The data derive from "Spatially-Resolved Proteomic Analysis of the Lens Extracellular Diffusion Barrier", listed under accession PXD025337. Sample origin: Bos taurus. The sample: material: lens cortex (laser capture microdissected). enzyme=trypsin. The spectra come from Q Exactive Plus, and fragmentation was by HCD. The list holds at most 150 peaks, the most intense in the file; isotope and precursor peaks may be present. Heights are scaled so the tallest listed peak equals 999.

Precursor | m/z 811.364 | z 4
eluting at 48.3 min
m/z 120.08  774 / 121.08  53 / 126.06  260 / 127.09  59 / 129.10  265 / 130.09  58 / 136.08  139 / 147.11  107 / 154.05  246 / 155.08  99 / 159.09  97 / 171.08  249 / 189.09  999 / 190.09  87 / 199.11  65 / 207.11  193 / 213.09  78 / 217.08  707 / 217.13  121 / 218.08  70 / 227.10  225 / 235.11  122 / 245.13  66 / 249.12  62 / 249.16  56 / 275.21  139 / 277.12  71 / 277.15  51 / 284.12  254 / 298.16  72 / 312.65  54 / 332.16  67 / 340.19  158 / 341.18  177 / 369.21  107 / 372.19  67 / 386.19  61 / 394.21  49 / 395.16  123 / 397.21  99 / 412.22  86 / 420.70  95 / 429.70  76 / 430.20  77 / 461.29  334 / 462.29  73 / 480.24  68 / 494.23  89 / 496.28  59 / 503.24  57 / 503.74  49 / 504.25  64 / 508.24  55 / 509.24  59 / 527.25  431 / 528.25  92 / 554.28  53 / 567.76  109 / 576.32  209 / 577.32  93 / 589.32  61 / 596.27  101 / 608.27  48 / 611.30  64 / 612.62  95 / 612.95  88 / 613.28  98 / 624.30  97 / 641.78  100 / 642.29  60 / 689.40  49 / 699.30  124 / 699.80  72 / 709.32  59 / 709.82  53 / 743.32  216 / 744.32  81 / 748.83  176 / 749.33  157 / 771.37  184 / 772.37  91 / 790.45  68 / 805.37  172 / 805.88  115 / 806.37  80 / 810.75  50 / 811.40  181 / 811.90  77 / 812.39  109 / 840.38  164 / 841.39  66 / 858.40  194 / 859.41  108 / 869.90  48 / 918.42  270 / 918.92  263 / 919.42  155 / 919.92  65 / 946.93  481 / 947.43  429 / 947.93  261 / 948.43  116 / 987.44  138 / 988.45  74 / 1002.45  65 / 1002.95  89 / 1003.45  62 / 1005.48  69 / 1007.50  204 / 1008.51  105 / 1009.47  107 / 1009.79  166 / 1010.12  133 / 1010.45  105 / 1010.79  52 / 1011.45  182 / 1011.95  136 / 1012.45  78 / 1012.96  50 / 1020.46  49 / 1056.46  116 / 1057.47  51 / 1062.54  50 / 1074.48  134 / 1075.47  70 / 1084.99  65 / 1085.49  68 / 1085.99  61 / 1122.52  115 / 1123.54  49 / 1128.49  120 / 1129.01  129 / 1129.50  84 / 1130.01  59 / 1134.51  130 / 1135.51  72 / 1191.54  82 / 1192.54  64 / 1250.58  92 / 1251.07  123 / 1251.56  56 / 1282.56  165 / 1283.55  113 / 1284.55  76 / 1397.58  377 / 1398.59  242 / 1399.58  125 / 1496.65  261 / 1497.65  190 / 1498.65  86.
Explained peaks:
| m/z | ion |
|---|---|
| 147.11 | y1 +K |
| 275.21 | y2 +K |
| 461.29 | y3 +W |
| 576.32 | y4 +D |
| 689.40 | y5 +I |
| 790.45 | y6 +T |
| 1007.50 | y8 +GC[Carbamidomethyl] |
| 504.25 | y8²⁺ |
| 1122.52 | y9 +D |
| 1282.56 | y10 +C[Carbamidomethyl] |
| 641.78 | y10²⁺ |
| 1397.58 | y11 +D |
| 699.30 | y11²⁺ |
| 1496.65 | y12 +V |
| 748.83 | y12²⁺ |
| 805.37 | y13²⁺ +I |
| 869.90 | y14²⁺ +E |
| 918.42 | y15²⁺ +P |
| 612.62 | y15³⁺ |
| 946.93 | y16²⁺ +G |
| 1011.45 | y17²⁺ +E |
| 1084.99 | y18²⁺ +F |
| 1128.49 | y19²⁺ +S |
| 1009.47 | y26³⁺ |
| 217.08 | b2 +SE |
| 743.32 | b7 |
| 840.38 | b8 +P |
| 987.44 | b9 +F |
| 494.23 | b9²⁺ |
| 1074.48 | b10 +S |
| 129.10 | y1-H2O |
| 130.09 | y1-NH3 |
| 1002.45 | y17-H2O²⁺ |
| 1056.46 | b10-H2O |
| 189.09 | a2 |
| 127.09 | internal-GP-CO |
| 155.08 | internal-GP |
| 199.11 | internal-EP-CO |
| 207.11 | internal-FS-CO |
| 213.09 | internal-PD |
| 217.13 | internal-PF-CO |
| 227.10 | internal-EP |
| 235.11 | internal-FS |
| 245.13 | internal-PF |
| 249.12 | internal-FE-CO |
| 277.12 | internal-FE |
| 284.12 | internal-ADP |
| 332.16 | internal-PFS |
| 340.19 | internal-PEI |
| 341.18 | internal-PDK |
| 397.21 | internal-GPEI |
| 412.22 | internal-PDKA |
| 527.25 | internal-PDKAD |
| 608.27 | internal-PFSFE |
| 624.30 | internal-PDKADP |
| 120.08 | imm(F) |
| 159.09 | imm(W) |
| 121.08 | imm(F) M+1 |
| 190.09 | a2 M+1 |
| 218.08 | b2 M+1 |
| 462.29 | y3 M+1 |
| 528.25 | internal-PDKAD M+1 |
| 577.32 | y4 M+1 |
| 612.95 | y15³⁺ M+1 |
| 613.28 | y15³⁺ M+2 |
| 642.29 | y10²⁺ M+1 |
| 699.80 | y11²⁺ M+1 |
| 744.32 | b7 M+1 |
| 749.33 | y12²⁺ M+1 |
| 805.88 | y13²⁺ M+1 |
| 806.37 | y13²⁺ M+2 |
| 918.92 | y15²⁺ M+1 |
| 919.42 | y15²⁺ M+2 |
| 919.92 | y15²⁺ M+3 |
| 947.43 | y16²⁺ M+1 |
| 947.93 | y16²⁺ M+2 |
| 948.43 | y16²⁺ M+3 |
| 988.45 | b9 M+1 |
| 1002.95 | y17-H2O²⁺ M+1 |
| 1003.45 | y17-H2O²⁺ M+2 |
| 1011.95 | y17²⁺ M+1 |
| 1012.45 | y17²⁺ M+2 |
| 1012.96 | y17²⁺ M+3 |
| 1057.47 | b10-H2O M+1 |
| 1075.47 | b10 M+1 |
| 1085.49 | y18²⁺ M+1 |
| 1085.99 | y18²⁺ M+2 |
| 1129.01 | y19²⁺ M+1 |
| 1129.50 | y19²⁺ M+2 |
| 1130.01 | y19²⁺ M+3 |
| 1283.55 | y10 M+1 |
| 1284.55 | y10 M+2 |
| 1398.59 | y11 M+1 |
| 1399.58 | y11 M+2 |
| 1497.65 | y12 M+1 |
| 1498.65 | y12 M+2 |
Putative peptide: SEPDKADPFSFEGPEIVDC[Carbamidomethyl]DGC[Carbamidomethyl]TIDWKK - confident, 99%
Molecular formula: C141H208N34O50S2 | Intensity explained: 74% | Backbone bonds with an ion: 21 of 27 | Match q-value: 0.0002 | Protein: Nucleosome assembly protein 1-like 4 (NAP1L4, Q2TA40) | Location: 229-256 | Precursor neutral mass: 3241.427 Da | Order taken from the database: S1-E2, P3-D7, G21-C22